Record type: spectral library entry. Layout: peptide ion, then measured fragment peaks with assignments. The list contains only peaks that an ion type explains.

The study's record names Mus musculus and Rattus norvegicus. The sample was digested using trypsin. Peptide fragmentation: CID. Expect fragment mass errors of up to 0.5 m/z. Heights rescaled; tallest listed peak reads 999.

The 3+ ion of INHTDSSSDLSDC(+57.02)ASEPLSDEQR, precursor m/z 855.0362
303.18 ... 268 "y2"
422.81 ... 370 "y7++"
432.30 ... 449 "y3"
547.28 ... 277 "y4"
634.35 ... 893 "y5"
716.78 ... 208 "b13++"
738.51 ... 244 "y13-H2O++"
743.56 ... 313 "b14-H2O++"
747.42 ... 432 "y6"
752.52 ... 593 "b14++"
787.06 ... 459 "b15-H2O++"
803.96 ... 256 "y14++"
824.36 ... 237 "b8-H2O"
956.58 ... 199 "b18-H2O++ or y8-NH3"
957.55 ... 217 "b9"
965.73 ... 566 "b18++"
973.50 ... 662 "y8"
974.58 ... 321 "y8 isotope"
1060.54 ... 999 "y9"
1061.57 ... 334 "y9 isotope"
1070.59 ... 409 "b10"
1131.59 ... 332 "y10"
1132.63 ... 180 "y10 isotope"
1195.15 ... 198 "b22++"
1272.65 ... 189 "b12"
1719.77 ... 224 "b16"
Estimated confidence: 0.99

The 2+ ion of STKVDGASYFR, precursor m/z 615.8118
398.24 ... 90 "b4-H2O"
416.26 ... 240 "b4"
521.93 ... 999 "y9++"
531.27 ... 202 "b5"
570.36 ... 62 "b6-H2O"
571.20 ... 68 "b6-NH3"
572.34 ... 296 "y4 or y10++"
642.29 ... 58 "b7-NH3"
643.42 ... 113 "y5"
700.30 ... 679 "y6"
701.42 ... 201 "y6 isotope"
815.35 ... 973 "y7"
816.36 ... 422 "y7 isotope"
914.47 ... 710 "y8"
915.46 ... 285 "y8 isotope"
1042.60 ... 59 "y9"
Estimated confidence: 0.99

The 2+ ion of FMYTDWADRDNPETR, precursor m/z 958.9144
276.13 ... 102 "y2"
444.37 ... 161 "y7++"
502.19 ... 163 "y4"
598.36 ... 50 "y5-H2O"
599.36 ... 237 "y5-NH3"
616.36 ... 676 "y5"
617.42 ... 117 "y5 isotope"
630.51 ... 999 "y10++"
713.47 ... 55 "y6-H2O"
731.42 ... 187 "y6"
732.44 ... 52 "y6 isotope"
819.98 ... 41 "y13++"
870.54 ... 81 "y7-NH3"
887.49 ... 288 "y7"
888.54 ... 93 "y7 isotope"
984.52 ... 132 "y8-H2O"
1013.52 ... 45 "b8-NH3"
1030.45 ... 41 "b8"
1056.54 ... 88 "y9-NH3"
1057.52 ... 49 "y9-NH3 isotope"
1186.69 ... 42 "b9"
1242.74 ... 59 "y10-NH3"
1301.63 ... 655 "b10"
1302.65 ... 435 "b10 isotope"
1415.76 ... 137 "b11"
1416.72 ... 112 "b11 isotope"
1641.85 ... 293 "b13"
1642.80 ... 206 "b13 isotope"
Estimated confidence: 0.99